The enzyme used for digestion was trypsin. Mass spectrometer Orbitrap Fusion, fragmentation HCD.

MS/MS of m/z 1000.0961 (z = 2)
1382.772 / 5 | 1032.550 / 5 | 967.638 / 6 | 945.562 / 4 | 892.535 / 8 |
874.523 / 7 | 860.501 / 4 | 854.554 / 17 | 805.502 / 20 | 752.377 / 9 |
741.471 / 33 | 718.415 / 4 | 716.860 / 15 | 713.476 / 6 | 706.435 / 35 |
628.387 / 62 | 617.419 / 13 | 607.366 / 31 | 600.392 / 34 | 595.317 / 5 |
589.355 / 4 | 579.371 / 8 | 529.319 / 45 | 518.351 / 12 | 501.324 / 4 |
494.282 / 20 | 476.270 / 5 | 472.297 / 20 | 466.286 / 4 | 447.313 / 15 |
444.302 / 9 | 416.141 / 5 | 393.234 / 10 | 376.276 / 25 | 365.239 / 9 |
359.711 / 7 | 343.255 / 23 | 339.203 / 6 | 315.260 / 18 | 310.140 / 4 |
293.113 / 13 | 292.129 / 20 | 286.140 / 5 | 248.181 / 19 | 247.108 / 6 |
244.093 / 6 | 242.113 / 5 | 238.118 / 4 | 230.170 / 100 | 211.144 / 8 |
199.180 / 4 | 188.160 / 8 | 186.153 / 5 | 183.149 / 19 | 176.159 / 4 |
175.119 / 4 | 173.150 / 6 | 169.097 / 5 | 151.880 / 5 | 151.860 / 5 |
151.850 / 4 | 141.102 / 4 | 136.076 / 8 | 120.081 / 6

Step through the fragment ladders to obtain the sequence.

Precursor m/z 1000.0961, charge 2+, neutral mass 1998.178 Da.

y ladder (C-terminus first), start = water + proton (19.018):
y1 376.276: +357.258 = K(+229.16)
y2 447.313: +71.037 = A
y3 518.351: +71.038 = A
y4 617.419: +99.068 = V
y6 860.501: +243.082 = a gap, perhaps D + Q, or E + N, or G + W
y8 1032.550: +172.049 = a gap, perhaps D + G
From the last y ion up to MH+: 966.63 = an unassigned stretch

b fragments, read from the N-terminus, starting with one proton (1.007):
b1 343.255: +342.248 = L/I with the terminal +229.16
b2 472.297: +129.042 = E
b3 529.319: +57.022 = G
b4 628.387: +99.068 = V
b5 741.471: +113.084 = L/I
b6 854.554: +113.083 = L/I
b7 967.638: +113.084 = L/I
b? 1382.772: +415.134 = an unassigned stretch

Putting the steps together: (+229.16)-LEGVLLL{172.049}{243.082}VAAK(+229.16). This is not a full sequence. Any L could be I.

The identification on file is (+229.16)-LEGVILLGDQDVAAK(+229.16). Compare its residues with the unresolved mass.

- GD: calculated 172.048, observed 172.049
- QD: calculated 243.086, observed 243.082
The whole peptide comes to 1998.177 Da, against 1998.178 measured.

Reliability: secure
Identified fragments: 376.276 is y1+ +K(+229.16); 447.313 is y2+ +A; 518.351 is y3+ +A; 617.419 is y4+ +V; 860.501 is y6+ +QD; 1032.550 is y8+ +GD; 343.255 is b1+ +(+229.16)-L; 472.297 is b2+ +E; 529.319 is b3+ +G; 628.387 is b4+ +V; 741.471 is b5+ +I; 854.554 is b6+ +L; 967.638 is b7+ +L; 1382.772 is b11+; 600.392 is y4-NH3+; 315.260 is a1+; 444.302 is a2+; 501.324 is a3+; 713.476 is a5+; 244.093 is DQ internal; 286.140 is EGV internal; 416.141 is GDQD internal; 230.170 is tag ion